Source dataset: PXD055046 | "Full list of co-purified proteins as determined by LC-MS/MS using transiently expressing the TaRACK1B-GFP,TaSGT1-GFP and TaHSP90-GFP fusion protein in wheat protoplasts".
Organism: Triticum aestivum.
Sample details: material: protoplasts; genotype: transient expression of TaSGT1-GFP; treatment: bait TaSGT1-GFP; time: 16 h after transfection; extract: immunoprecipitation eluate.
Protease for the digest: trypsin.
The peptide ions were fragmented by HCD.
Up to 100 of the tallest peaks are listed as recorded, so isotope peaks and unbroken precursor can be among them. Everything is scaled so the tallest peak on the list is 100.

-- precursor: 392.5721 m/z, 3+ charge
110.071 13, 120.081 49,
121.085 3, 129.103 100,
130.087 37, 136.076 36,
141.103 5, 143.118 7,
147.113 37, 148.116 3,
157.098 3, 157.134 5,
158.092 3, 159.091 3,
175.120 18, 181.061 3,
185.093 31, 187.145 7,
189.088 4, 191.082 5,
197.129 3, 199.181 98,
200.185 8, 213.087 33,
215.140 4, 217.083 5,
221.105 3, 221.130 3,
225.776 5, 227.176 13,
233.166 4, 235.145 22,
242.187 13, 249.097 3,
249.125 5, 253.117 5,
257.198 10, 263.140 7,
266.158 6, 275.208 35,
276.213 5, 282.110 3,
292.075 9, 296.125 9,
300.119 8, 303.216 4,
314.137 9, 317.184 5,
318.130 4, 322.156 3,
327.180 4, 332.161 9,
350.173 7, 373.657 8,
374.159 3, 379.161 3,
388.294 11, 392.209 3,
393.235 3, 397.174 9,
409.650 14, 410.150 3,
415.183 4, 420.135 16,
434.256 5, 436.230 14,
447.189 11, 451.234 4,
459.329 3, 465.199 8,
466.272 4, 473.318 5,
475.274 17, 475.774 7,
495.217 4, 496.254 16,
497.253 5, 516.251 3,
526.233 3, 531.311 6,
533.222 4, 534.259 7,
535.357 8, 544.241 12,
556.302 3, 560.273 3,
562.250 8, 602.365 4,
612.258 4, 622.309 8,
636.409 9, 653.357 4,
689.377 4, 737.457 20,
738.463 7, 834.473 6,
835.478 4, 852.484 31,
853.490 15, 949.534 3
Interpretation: IIPDTTFIKK (near certain)
Chemical formula: C56H94N12O15 | Precursor error: -1.4 ppm | Matched intensity: 56% | Measured neutral mass: 1174.694 Da | Order not shown by the fragments: none
Identified fragments:
120.081 → Imm-F
121.085 → Imm-F 13C
129.103 → y1-H2O
130.087 → y1-NH3
147.113 → y1
148.116 → y1 13C
199.181 → a2
200.185 → a2 13C
227.176 → b2
257.198 → y2-H2O
275.208 → y2
276.213 → y2 13C
296.125 → internal PDT-H2O
300.119 → internal DTT-H2O
314.137 → internal PDT
317.184 → y8^3
318.130 → internal DTT
332.161 → internal TTF-H2O
350.173 → internal TTF
388.294 → y3
415.183 → internal PDTT
465.199 → internal DTTF
466.272 → y8-H2O^2
475.274 → y8^2
475.774 → y8^2 13C
535.357 → y4
562.250 → internal PDTTF
636.409 → y5
737.457 → y6
738.463 → y6 13C
834.473 → y7-H2O
835.478 → y7-H2O 13C
852.484 → y7
853.490 → y7 13C
949.534 → y8